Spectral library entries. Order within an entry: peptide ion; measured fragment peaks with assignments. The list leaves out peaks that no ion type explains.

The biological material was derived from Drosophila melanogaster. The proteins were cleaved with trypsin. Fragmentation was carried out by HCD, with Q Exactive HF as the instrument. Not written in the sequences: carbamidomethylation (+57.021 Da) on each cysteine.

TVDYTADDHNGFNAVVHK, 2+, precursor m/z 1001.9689
- 147.113 / 109 = y1
- 173.129 / 469 = a2
- 201.124 / 234 = b2
- 237.135 / 282 = int VH
- 251.102 / 126 = int DY-CO
- 266.161 / 598 = y2-H2O
- 279.098 / 57 = int DY
- 284.172 / 1000 = y2
- 316.150 / 516 = b3
- 362.134 / 99 = int DYT-H2O
- 365.229 / 51 = y3-H2O
- 380.145 / 96 = int DYT
- 383.240 / 434 = y3
- 451.221 / 55 = a4
- 479.217 / 52 = b4
- 482.308 / 129 = y4
- 667.387 / 125 = y6
- 712.338 / 54 = y13++
- 761.313 / 62 = b14++
- 762.865 / 108 = y14++
- 835.389 / 100 = y15-H2O++
- 844.393 / 174 = y15++
- 871.485 / 193 = y8
- 893.399 / 51 = y16-NH3++
- 901.913 / 233 = y16++
- 928.914 / 98 = b17++
- 985.520 / 249 = y9
- 990.410 / 59 = a9
- 992.961 / 172 = parent-H2O++
- 993.454 / 269 = parent-NH3++
- 1018.419 / 177 = b9
- 1122.574 / 329 = y10
- 1132.457 / 121 = b10
- 1189.476 / 59 = b11
- 1237.602 / 226 = y11
- 1336.561 / 100 = b12
- 1352.626 / 178 = y12
- 1423.682 / 253 = y13
- 1450.580 / 102 = b13
- 1521.624 / 234 = b14
- 1524.734 / 196 = y14
- 1603.656 / 103 = b15-NH3
- 1620.699 / 413 = b15
- 1701.734 / 57 = b16-H2O
- 1702.736 / 171 = b16-NH3
- 1719.765 / 476 = b16
How sure: 0.99

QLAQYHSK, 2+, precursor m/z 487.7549
- 84.045 / 637 = imm. Q-NH3
- 84.082 / 737 = imm. K-NH3
- 86.097 / 748 = imm. L/I
- 101.072 / 614 = a1
- 110.072 / 723 = imm. H
- 129.102 / 837 = y1-H2O
- 130.087 / 477 = y1-NH3
- 136.076 / 116 = imm. Y
- 147.113 / 943 = y1
- 200.103 / 237 = int AQ
- 214.155 / 645 = a2
- 216.133 / 195 = y2-H2O
- 224.140 / 355 = b2-H2O
- 225.100 / 111 = int HS
- 225.124 / 197 = b2-NH3
- 234.145 / 877 = y2
- 242.150 / 255 = b2
- 296.159 / 198 = b3-NH3
- 301.130 / 342 = int YH
- 313.187 / 227 = b3
- 323.154 / 129 = y5-NH3++
- 353.191 / 121 = y3-H2O
- 362.183 / 106 = b6-H2O++
- 367.184 / 111 = y6++
- 371.204 / 423 = y3
- 405.701 / 128 = b7-H2O++
- 478.753 / 1000 = parent-H2O++
- 534.267 / 629 = y4
- 586.302 / 279 = b5-H2O
- 645.301 / 305 = y5-NH3
- 662.323 / 215 = y5
- 733.362 / 774 = y6
- 846.442 / 91 = y7
How sure: 0.99

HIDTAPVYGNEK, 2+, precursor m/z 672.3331
- 102.055 / 31 = imm. E
- 110.072 / 948 = imm. H
- 129.103 / 122 = y1-H2O
- 130.087 / 49 = y1-NH3
- 136.076 / 82 = imm. Y
- 147.113 / 80 = y1
- 169.133 / 40 = int PV-CO
- 197.129 / 98 = int PV
- 223.155 / 1000 = a2
- 251.150 / 476 = b2
- 258.145 / 76 = y2-H2O
- 276.155 / 33 = y2
- 348.167 / 96 = b3-H2O
- 360.189 / 28 = int PVY
- 366.178 / 84 = b3
- 390.197 / 43 = y3
- 447.220 / 169 = y4
- 449.222 / 23 = b8++
- 467.223 / 35 = b4
- 520.251 / 104 = b5-H2O
- 538.263 / 159 = b5
- 610.283 / 237 = y5
- 663.324 / 25 = parent-H2O++
- 734.377 / 47 = b7
- 789.389 / 49 = y7-NH3
- 806.407 / 392 = y7
- 877.446 / 51 = y8
- 978.494 / 130 = y9
- 1093.514 / 333 = y10
- 1206.600 / 102 = y11
How sure: 0.99